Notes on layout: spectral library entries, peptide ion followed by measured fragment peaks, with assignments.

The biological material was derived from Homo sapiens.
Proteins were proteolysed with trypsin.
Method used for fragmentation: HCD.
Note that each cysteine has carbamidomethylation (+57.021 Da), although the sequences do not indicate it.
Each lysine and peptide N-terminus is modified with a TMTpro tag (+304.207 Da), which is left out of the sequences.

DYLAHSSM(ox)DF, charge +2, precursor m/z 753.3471
110.071;610 immonium H
120.081;23 immonium F
156.076;24
181.108;22
207.087;25
209.103;38
225.098;60
227.749;41
230.170;111
232.177;23
233.181;36
253.130;52
263.069;42
274.120;26
305.214;90 whole tag
364.250;36
392.247;177 a1
420.243;101 b1
438.747;54
451.320;81
452.747;96 b5^2+
473.260;37
487.255;83 b6-H2O^2+
493.293;109
496.264;78 b6^2+
501.258;60
503.275;27
516.772;23
521.289;627
521.766;27
530.773;51 b7-H2O^2+
548.370;26
572.286;22
576.326;22
580.324;36
583.306;153 b2
598.386;22
616.322;111
624.334;279
634.317;26
638.806;31
652.329;999
657.257;28
668.396;42 a3
675.272;45 y6-CH4SO
685.421;45
693.407;29
696.389;298 b3
707.367;23
709.344;241
721.350;25 prec-CH4SO^2+
725.381;332
735.368;94
736.349;26
739.264;22 y6
739.428;47 a4
767.426;551 b4
813.473;29
821.462;37
904.480;28 b5
1344.704;23
1348.751;53
1349.752;58
1350.762;90
Estimated confidence: high, 98%